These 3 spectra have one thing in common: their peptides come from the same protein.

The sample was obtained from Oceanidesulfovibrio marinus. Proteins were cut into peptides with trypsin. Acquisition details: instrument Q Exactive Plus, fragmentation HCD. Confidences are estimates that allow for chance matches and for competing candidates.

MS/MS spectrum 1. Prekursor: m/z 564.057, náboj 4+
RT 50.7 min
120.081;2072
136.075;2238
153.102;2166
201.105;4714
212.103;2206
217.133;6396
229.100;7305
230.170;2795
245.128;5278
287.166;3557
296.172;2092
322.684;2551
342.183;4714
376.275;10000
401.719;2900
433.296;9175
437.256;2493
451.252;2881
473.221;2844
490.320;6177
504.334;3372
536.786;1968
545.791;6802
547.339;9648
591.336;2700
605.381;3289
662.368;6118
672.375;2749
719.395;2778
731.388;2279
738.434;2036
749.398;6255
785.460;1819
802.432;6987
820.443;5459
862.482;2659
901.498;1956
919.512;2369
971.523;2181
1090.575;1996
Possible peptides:
1. [TMT6plex]-M[Oxidation]ITAGTVPFPMLSDGGGK[TMT6plex] 99%
Matched peaks:
imm F	120.081
int PM-CO	201.105
int PF-CO	217.133
int PM	229.100
tag ion	230.170
int PF	245.128
y5-H2O²⁺	322.684
int PFP	342.183
y1	376.275
y2	433.296
int PFPM	473.221
y3	490.320
y9-H2O²⁺	536.786
y9²⁺	545.791
y4	547.339
b3	591.336
b4	662.368
b5	719.395
y6-H2O	731.388
y6	749.398
b6-H2O	802.432
b6	820.443
y7	862.482
b7-H2O	901.498
b7	919.512
y9	1090.575

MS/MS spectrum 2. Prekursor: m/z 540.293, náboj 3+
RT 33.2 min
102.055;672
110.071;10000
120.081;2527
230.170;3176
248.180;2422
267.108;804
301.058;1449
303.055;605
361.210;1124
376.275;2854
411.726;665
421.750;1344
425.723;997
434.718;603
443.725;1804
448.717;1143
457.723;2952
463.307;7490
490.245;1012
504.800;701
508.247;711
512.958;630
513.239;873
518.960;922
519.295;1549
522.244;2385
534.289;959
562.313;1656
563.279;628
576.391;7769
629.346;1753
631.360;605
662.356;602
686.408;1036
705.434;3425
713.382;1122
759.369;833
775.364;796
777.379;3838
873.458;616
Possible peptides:
1. [TMT6plex]-M[Oxidation]WVDHELSK[TMT6plex] 98%
Matched peaks:
imm E	102.055
imm H	110.071
tag ion	230.170
int HE	267.108
y1	376.275
y5²⁺	421.750
b5-H2O²⁺	448.717
b5²⁺	457.723
y2	463.307
b6-H2O²⁺	513.239
prec-CH4SO³⁺	518.960
prec-CH4SO³⁺ isotope	519.295
b6²⁺	522.244
prec-H2O³⁺	534.289
b2	563.279
y3	576.391
b3	662.356
y4	705.434
b4-CH4SO	713.382
b4-H2O	759.369
b4	777.379

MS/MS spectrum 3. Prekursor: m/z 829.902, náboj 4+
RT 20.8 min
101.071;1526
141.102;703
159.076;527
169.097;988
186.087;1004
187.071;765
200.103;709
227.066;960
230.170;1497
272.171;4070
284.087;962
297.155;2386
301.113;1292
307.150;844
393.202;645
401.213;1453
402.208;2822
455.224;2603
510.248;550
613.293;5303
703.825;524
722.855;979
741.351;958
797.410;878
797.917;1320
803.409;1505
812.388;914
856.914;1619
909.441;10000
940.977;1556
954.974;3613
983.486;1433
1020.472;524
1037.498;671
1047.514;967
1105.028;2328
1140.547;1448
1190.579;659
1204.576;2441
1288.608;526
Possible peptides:
1. [Acetyl]-SDSNK[TMT6plex]PLC[Carbamidomethyl]DRPGGGPVGQDAQPAQPDEPR 99%
Matched peaks:
imm Q	101.071
int PA-CO	141.102
int DA-CO	159.076
int PA	169.097
int GQ	186.087
int DA	187.071
int AQ	200.103
b2-H2O	227.066
tag ion	230.170
y2	272.171
int AQP	297.155
int GQD	301.113
y5²⁺	307.150
b5-H2O²⁺	393.202
y3	401.213
b5²⁺	402.208
y8²⁺	455.224
y9-H2O²⁺	510.248
y5	613.293
b10²⁺	722.855
y6	741.351
b5	803.409
y7	812.388
b14²⁺	856.914
y8	909.441
b16²⁺	954.974
b17²⁺	983.486
y9-NH3	1020.472
y9	1037.498
b18²⁺	1047.514
b19²⁺	1105.028
b20²⁺	1140.547
b21²⁺	1204.576
b9	1288.608

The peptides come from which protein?
Alkyl hydroperoxide reductase C (DQK91_16965, A0A6P1ZCI2).

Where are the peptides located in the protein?
SDSNKPLCDRPGGGPVGQDAQPAQPDEPR (2-30), MWVDHELSK (119-127), MITAGTVPFPMLSDGGGK (128-145).

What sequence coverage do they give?
Coverage: 56 of 241 residues, 23%.